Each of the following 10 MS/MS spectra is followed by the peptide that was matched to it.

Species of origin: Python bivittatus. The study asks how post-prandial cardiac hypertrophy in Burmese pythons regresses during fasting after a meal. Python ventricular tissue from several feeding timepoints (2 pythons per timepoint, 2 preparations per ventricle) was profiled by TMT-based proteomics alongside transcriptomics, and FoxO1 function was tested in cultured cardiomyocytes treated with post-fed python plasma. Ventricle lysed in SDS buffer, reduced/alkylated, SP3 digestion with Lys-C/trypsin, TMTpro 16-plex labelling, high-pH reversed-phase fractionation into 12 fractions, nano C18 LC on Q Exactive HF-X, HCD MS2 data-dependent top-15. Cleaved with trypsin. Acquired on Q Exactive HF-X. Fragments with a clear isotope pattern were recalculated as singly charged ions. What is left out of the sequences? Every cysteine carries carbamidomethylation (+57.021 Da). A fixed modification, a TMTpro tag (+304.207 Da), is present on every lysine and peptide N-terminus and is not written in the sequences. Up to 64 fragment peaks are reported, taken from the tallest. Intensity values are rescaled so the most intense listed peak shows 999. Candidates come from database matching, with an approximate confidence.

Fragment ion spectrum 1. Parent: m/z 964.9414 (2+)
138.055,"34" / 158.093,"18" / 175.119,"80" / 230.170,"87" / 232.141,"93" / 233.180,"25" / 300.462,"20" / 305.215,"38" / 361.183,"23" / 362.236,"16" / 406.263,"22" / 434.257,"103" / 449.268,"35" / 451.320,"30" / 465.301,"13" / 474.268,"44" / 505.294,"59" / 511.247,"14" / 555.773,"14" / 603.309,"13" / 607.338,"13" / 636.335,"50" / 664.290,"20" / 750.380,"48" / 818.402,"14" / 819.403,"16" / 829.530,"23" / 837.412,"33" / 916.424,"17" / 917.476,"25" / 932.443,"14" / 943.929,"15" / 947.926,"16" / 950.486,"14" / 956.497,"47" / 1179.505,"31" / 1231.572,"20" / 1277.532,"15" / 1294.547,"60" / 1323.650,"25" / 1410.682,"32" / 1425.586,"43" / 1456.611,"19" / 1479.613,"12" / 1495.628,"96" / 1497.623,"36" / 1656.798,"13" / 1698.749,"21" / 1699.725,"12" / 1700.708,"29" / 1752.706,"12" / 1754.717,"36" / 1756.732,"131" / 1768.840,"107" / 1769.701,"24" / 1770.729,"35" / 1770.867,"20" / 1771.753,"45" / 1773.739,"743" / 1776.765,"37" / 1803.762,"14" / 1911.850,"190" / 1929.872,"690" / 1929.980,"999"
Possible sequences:
1. EAMNSCNNTEIEGR (secure)
Monoisotopic mass: 1927.8689 Da
Cleavages seen: 12 of 13
Protein match: Nucleolin (NCL, A0A9F5ITY6)
Order not shown by the fragments: N8-T9
Peak labels: {"y1": 175.119, "y2": 232.141, "y3": 361.183, "y4": 474.268, "y5": 603.309, "y7": 818.402, "y8": 932.443, "y10": 1179.505, "y13": 1495.628, "b1": 434.257, "b2": 505.294, "b3": 636.335, "b4": 750.380, "b5": 837.412, "y1-NH3": 158.093, "b5-H2O": 819.403, "a1": 406.263, "tag ion": 305.215}

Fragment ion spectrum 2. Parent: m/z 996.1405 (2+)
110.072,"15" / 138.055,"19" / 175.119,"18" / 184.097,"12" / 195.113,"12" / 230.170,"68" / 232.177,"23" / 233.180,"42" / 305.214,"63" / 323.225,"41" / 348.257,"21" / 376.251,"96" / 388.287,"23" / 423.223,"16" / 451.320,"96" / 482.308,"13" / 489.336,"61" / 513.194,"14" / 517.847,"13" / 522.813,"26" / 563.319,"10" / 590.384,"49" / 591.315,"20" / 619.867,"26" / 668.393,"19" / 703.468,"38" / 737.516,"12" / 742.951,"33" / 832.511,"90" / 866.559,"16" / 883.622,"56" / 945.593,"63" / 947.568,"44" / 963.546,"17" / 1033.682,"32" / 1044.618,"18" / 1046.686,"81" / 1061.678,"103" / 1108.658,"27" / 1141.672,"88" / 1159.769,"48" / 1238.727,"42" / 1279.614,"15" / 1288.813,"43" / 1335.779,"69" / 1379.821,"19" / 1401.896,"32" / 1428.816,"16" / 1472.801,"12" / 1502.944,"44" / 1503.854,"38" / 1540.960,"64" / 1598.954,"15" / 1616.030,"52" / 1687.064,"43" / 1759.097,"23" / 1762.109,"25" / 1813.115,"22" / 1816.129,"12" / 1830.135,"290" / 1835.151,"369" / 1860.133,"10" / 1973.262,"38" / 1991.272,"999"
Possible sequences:
1. ALTLEIYKK (secure)
Monoisotopic mass: 1990.2648 Da
Cleavages seen: 8 of 8
Protein match: Creatine kinase M-type (CKM, A0A9F2QYM1)
Order not shown by the fragments: none
Peak labels: {"y1": 451.320, "y2": 883.622, "y3": 1046.686, "y4": 1159.769, "y5": 1288.813, "y6": 1401.896, "y7": 1502.944, "y8": 1616.030, "b1": 376.251, "b2": 489.336, "b3": 590.384, "b4": 703.468, "b5": 832.511, "b6": 945.593, "b7": 1108.658, "b8": 1540.960, "a1": 348.257, "prec": 1991.272, "tag ion": 305.214}

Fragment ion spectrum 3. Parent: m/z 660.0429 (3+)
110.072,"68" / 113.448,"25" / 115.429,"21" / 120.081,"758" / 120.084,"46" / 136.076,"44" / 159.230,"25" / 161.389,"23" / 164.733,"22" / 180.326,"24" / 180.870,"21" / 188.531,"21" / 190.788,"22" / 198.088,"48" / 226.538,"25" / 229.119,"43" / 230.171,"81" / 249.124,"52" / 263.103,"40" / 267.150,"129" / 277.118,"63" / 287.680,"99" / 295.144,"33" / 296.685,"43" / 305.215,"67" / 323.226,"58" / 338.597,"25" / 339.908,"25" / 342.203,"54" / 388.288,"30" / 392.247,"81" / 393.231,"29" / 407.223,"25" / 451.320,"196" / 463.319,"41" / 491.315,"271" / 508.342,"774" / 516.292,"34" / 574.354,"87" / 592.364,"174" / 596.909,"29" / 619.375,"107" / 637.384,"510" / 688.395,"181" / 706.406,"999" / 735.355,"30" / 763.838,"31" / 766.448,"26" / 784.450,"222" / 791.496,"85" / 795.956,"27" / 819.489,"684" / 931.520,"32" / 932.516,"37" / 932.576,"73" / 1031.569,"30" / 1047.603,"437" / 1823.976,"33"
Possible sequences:
1. SVTNLLDFFEGK (secure)
Monoisotopic mass: 1977.1068 Da
Cleavages seen: 11 of 11
Protein match: Coiled-coil domain-containing protein 80 (CCDC80, A0A9F2QUG8)
Order not shown by the fragments: none
Peak labels: {"y1": 451.320, "y2": 508.342, "y3": 637.384, "y4": 784.450, "y5": 931.520, "b1": 392.247, "b2": 491.315, "b3": 592.364, "b4": 706.406, "b5": 819.489, "b6": 932.576, "b7": 1047.603, "y3-H2O": 619.375, "y4-H2O": 766.448, "b3-H2O": 574.354, "b4-H2O": 688.395, "a2": 463.319, "a5": 791.496, "LD internal": 229.119, "FE-CO internal": 249.124, "DF internal": 263.103, "FF-CO internal": 267.150, "FE internal": 277.118, "FF internal": 295.144, "LLD internal": 342.203, "imm(F)": 120.081, "tag ion": 305.215, "y5 isotope": 932.516}

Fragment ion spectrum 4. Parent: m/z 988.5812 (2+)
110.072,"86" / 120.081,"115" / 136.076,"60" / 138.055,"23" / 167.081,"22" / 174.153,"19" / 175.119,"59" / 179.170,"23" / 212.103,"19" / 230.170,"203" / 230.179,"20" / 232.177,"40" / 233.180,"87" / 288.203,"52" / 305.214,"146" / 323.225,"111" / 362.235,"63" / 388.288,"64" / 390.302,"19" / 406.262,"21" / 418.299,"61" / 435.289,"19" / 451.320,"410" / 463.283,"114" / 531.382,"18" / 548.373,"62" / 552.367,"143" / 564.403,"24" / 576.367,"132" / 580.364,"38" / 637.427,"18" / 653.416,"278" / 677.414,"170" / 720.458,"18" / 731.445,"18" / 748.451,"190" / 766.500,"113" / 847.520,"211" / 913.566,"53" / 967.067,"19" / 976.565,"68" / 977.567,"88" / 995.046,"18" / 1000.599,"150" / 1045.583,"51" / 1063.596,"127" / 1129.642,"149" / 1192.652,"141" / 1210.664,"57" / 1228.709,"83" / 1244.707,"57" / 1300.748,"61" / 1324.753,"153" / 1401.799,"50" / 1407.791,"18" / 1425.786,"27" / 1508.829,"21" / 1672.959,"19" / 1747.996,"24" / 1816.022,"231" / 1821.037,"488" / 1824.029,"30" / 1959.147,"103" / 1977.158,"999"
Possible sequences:
1. GTLTAVESFLTTK (secure)
Monoisotopic mass: 1975.1487 Da
Cleavages seen: 12 of 12
Protein match: Saccharopine dehydrogenase-like oxidoreductase (SCCPDH, A0A9F2WF51)
Order not shown by the fragments: none
Peak labels: {"y1": 451.320, "y2": 552.367, "y3": 653.416, "y4": 766.500, "y5": 913.566, "y6": 1000.599, "y7": 1129.642, "y8": 1228.709, "b1": 362.235, "b2": 463.283, "b3": 576.367, "b4": 677.414, "b5": 748.451, "b6": 847.520, "b7": 976.565, "b8": 1063.596, "b9": 1210.664, "b8-H2O": 1045.583, "b9-H2O": 1192.652, "a2": 435.289, "a3": 548.373, "a5": 720.458, "imm(F)": 120.081, "tag ion": 305.214}

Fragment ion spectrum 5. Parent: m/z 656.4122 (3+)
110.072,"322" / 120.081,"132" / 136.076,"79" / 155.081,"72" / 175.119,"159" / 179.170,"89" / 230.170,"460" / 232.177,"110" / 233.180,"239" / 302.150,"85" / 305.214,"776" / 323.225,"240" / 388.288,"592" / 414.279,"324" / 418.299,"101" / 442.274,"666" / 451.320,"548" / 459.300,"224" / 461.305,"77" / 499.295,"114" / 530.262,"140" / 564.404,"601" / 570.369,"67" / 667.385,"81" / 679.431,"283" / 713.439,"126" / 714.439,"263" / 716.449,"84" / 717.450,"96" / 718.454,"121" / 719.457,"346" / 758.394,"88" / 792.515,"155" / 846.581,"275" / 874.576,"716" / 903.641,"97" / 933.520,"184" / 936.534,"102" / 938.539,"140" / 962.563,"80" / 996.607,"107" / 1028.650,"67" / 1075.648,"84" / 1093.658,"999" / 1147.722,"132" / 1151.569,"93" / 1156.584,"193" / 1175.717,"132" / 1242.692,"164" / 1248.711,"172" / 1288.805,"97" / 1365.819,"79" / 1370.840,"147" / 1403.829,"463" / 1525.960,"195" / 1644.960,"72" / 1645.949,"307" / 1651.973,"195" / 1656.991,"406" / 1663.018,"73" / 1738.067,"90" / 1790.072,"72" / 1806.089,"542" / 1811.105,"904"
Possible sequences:
1. HKPGFLDLK (secure)
Monoisotopic mass: 1966.2186 Da
Cleavages seen: 8 of 8
Protein match: Talin-1 isoform X1 (TLN1, A0A9F2WIY9)
Order not shown by the fragments: none
Peak labels: {"y1": 451.320, "y2": 564.404, "y3": 679.431, "y4": 792.515, "y6": 996.607, "y7": 1093.658, "y8": 1525.960, "b1": 442.274, "b2": 874.576, "b4": 1028.650, "b5": 1175.717, "b6": 1288.805, "b7": 1403.829, "y7-H2O": 1075.648, "a1": 414.279, "a2": 846.581, "a5": 1147.722, "PG internal": 155.081, "PGF internal": 302.150, "PGFLD internal": 530.262, "imm(H)": 110.072, "imm(F)": 120.081, "tag ion": 305.214}

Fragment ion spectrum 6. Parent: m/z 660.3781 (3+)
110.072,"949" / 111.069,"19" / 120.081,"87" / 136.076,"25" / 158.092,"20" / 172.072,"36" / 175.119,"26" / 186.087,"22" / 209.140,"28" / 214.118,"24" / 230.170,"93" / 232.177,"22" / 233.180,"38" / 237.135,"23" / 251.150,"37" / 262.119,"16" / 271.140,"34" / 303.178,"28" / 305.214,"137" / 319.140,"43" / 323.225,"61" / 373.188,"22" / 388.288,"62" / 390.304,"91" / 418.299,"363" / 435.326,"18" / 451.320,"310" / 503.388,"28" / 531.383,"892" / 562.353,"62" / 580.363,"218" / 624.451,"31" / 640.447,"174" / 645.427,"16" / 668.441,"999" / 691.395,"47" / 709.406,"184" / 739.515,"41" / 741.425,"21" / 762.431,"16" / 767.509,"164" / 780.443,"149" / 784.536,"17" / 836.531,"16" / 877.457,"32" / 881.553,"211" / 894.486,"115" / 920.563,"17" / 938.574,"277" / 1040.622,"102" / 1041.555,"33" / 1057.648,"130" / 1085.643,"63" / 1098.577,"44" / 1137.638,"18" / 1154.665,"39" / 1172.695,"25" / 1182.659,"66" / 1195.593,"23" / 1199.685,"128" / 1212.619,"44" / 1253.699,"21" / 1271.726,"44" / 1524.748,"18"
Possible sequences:
1. ILHVNGFNAEEK (secure)
Monoisotopic mass: 1978.1133 Da
Cleavages seen: 11 of 11
Protein match: Guanine nucleotide-binding protein G(s) subunit alpha (LOC103065014, A0A9F2R3S1)
Order not shown by the fragments: none
Peak labels: {"y1": 451.320, "y2": 580.363, "y3": 709.406, "y4": 780.443, "y5": 894.486, "y6": 1041.555, "y7": 1098.577, "y8": 1212.619, "b1": 418.299, "b2": 531.383, "b3": 668.441, "b4": 767.509, "b5": 881.553, "b6": 938.574, "b7": 1085.643, "b8": 1199.685, "y2-H2O": 562.353, "y3-H2O": 691.395, "y4-H2O": 762.431, "y5-NH3": 877.457, "y8-NH3": 1195.593, "b6-H2O": 920.563, "b8-NH3": 1182.659, "b9-NH3": 1253.699, "a1": 390.304, "a2": 503.388, "a3": 640.447, "a4": 739.515, "a7": 1057.648, "NA-CO internal": 158.092, "NG internal": 172.072, "NA internal": 186.087, "HV-CO internal": 209.140, "VN internal": 214.118, "HV internal": 237.135, "LH internal": 251.150, "FN internal": 262.119, "VNG internal": 271.140, "NGF internal": 319.140, "imm(H)": 110.072, "imm(F)": 120.081, "tag ion": 305.214}

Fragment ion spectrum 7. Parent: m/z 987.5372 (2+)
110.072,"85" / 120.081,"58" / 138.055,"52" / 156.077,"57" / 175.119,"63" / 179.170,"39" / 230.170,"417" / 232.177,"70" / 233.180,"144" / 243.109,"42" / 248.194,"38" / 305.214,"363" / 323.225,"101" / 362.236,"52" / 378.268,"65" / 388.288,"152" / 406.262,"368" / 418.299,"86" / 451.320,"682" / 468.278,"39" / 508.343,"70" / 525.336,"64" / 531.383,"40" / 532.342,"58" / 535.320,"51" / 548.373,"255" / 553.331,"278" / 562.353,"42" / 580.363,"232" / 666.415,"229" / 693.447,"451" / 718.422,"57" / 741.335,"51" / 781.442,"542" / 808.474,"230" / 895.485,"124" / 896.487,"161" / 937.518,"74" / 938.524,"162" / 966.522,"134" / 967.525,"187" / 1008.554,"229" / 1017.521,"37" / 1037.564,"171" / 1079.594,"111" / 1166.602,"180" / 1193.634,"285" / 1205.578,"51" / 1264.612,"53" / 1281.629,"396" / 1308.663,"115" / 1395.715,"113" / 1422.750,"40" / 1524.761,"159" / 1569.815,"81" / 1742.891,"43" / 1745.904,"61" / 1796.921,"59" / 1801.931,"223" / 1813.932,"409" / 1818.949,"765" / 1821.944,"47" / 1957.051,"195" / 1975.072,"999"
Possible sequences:
1. TFLDNAAEDLEK (secure)
Monoisotopic mass: 1973.0603 Da
Cleavages seen: 11 of 11
Protein match: Ryanodine receptor 2 (RYR2, A0A9F5IKN2)
Order not shown by the fragments: none
Peak labels: {"y1": 451.320, "y2": 580.363, "y3": 693.447, "y4": 808.474, "y5": 937.518, "y6": 1008.554, "y7": 1079.594, "y8": 1193.634, "y9": 1308.663, "b1": 406.262, "b2": 553.331, "b3": 666.415, "b4": 781.442, "b5": 895.485, "b6": 966.522, "b7": 1037.564, "b8": 1166.602, "b9": 1281.629, "y2-H2O": 562.353, "b2-H2O": 535.320, "b9-NH3": 1264.612, "a1": 378.268, "a2": 525.336, "a6": 938.524, "imm(F)": 120.081, "tag ion": 305.214}

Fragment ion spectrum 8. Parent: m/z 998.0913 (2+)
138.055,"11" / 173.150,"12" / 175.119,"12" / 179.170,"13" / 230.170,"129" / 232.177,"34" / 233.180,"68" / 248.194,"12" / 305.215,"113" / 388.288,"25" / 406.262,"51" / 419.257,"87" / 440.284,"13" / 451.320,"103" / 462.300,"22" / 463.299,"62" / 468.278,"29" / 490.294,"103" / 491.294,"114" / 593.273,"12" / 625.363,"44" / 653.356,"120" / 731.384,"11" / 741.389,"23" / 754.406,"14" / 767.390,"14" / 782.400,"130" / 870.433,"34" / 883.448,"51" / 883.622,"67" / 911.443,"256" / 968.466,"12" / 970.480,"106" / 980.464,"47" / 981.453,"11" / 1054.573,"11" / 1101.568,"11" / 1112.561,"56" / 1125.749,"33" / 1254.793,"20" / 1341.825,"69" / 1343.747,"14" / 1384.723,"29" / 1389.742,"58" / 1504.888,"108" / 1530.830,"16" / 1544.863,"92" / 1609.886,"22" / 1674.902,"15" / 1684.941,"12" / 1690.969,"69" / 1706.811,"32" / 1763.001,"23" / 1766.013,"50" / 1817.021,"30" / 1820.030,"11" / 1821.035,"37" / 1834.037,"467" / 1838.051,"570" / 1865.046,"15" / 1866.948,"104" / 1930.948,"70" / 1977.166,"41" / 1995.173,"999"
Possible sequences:
1. WYSEELKK (secure)
Monoisotopic mass: 1994.1658 Da
Cleavages seen: 6 of 7
Protein match: Early endosome antigen 1 (EEA1, A0A9F5MV58)
Order not shown by the fragments: E5-L6
Peak labels: {"y1": 451.320, "y2": 883.622, "y4": 1125.749, "y5": 1254.793, "y6": 1341.825, "y7": 1504.888, "b1": 491.294, "b3": 741.389, "b4": 870.433, "b6": 1112.561, "b7": 1544.863, "a1": 463.299, "prec": 1995.173, "tag ion": 305.215}

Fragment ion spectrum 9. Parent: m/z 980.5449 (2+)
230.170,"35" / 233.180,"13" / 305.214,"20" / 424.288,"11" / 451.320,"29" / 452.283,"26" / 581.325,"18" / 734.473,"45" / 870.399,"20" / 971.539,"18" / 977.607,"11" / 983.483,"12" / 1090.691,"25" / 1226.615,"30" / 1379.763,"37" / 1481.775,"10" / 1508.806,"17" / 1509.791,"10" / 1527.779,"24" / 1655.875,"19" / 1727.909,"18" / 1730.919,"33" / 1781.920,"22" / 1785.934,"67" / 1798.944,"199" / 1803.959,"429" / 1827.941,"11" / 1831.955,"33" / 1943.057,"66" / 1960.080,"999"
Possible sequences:
1. FECEISRPSVK (probable)
Monoisotopic mass: 1959.0745 Da
Cleavages seen: 6 of 10
Protein match: Titin (TTN, A0A9F5I8Y1)
Order not shown by the fragments: C3-E4, S6-R7, P8-V10
Peak labels: {"y1": 451.320, "y4": 734.473, "y6": 977.607, "y7": 1090.691, "y9": 1379.763, "y10": 1508.806, "b1": 452.283, "b2": 581.325, "b4": 870.399, "b5": 983.483, "b7": 1226.615, "a1": 424.288, "prec-H2O^2+": 971.539, "prec": 1960.080, "tag ion": 305.214}

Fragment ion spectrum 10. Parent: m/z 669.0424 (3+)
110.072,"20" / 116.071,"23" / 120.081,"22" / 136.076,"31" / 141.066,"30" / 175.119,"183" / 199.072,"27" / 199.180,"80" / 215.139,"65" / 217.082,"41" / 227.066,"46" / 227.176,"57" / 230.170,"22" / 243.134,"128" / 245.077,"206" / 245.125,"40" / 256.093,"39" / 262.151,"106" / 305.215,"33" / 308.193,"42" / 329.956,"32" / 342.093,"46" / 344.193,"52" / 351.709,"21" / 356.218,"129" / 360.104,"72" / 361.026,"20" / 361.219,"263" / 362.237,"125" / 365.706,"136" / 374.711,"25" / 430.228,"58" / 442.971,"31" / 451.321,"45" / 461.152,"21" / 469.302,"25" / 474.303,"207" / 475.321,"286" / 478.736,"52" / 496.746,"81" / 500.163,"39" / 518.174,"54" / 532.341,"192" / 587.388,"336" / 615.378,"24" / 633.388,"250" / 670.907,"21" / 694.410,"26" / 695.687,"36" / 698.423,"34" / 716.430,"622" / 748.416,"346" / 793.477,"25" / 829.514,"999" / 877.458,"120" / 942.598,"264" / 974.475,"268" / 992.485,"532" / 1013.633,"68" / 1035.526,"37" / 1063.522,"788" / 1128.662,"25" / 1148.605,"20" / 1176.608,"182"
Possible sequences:
1. GLGTDEDAIIEILVSR (secure)
Monoisotopic mass: 2004.1064 Da
Cleavages seen: 15 of 15
Protein match: Annexin (ANXA4, A0A9F5ISV2)
Order not shown by the fragments: none
Peak labels: {"y1": 175.119, "y2": 262.151, "y3": 361.219, "y4": 474.303, "y5": 587.388, "y6": 716.430, "y7": 829.514, "y8": 942.598, "y9": 1013.633, "y10": 1128.662, "b1": 362.237, "b2": 475.321, "b3": 532.341, "b4": 633.388, "b5": 748.416, "b6": 877.458, "b7": 992.485, "b8": 1063.522, "b9": 1176.608, "y2-NH3": 245.125, "y3-NH3": 344.193, "y6-H2O": 698.423, "b4-H2O": 615.378, "b7-H2O": 974.475, "a8": 1035.526, "a9": 1148.605, "TD-H2O internal": 199.072, "II-CO internal": 199.180, "IE-CO internal": 215.139, "TD internal": 217.082, "DE-H2O internal": 227.066, "II internal": 227.176, "IE internal": 243.134, "DE internal": 245.077, "DED-H2O internal": 342.093, "IIE internal": 356.218, "DED internal": 360.104, "TDED internal": 461.152, "IIEI internal": 469.302, "tag ion": 305.215}